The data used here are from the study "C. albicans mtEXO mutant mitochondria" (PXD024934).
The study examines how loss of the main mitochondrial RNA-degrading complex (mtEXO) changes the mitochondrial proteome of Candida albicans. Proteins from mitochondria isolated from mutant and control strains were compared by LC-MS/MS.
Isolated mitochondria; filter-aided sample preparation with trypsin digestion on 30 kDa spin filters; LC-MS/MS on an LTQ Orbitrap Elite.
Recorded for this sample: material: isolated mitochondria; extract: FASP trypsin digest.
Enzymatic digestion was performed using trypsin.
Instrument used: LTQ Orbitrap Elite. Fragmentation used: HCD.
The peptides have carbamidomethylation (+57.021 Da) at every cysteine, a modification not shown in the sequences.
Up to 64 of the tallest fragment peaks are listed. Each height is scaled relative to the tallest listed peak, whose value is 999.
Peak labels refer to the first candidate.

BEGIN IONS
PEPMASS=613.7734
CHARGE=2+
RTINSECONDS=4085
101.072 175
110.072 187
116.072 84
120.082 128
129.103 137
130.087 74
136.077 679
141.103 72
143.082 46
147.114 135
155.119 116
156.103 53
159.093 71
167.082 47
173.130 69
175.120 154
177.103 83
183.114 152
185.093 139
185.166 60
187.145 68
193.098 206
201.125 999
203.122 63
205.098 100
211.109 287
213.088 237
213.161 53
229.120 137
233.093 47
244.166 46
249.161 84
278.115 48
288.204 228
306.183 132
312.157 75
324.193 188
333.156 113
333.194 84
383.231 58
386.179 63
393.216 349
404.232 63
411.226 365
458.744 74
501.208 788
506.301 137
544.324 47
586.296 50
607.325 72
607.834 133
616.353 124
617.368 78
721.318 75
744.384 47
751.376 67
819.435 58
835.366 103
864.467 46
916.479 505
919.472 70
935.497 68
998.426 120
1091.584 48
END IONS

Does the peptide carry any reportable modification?
No, nothing to report.

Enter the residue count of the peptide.
10 residues.

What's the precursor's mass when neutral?
Multiplying (m/z − 1.00728) by 2 gives a neutral mass of 1225.532 Da.

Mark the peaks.
y1-H2O at 129.103 | y1-NH3 at 130.087 | imm Y at 136.077 | y1 at 147.114 | imm W at 159.093 | a2 at 201.125 | b2-H2O at 211.109 | b2 at 229.120 | y2 at 333.194 | y3 at 404.232 | y6 at 721.318 | y7 at 835.366 | y8 at 998.426

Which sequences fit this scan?
DIYNSDDAWK
Certainty: 0.99

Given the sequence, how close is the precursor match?
Computed m/z 613.7698, giving +5.8 ppm error.

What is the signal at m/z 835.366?
What appears at m/z 835.366 is y7, namely the last 7 residues (NSDDAWK), charge 1+.

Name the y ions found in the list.
y1, y2, y3, y6, y7 and y8.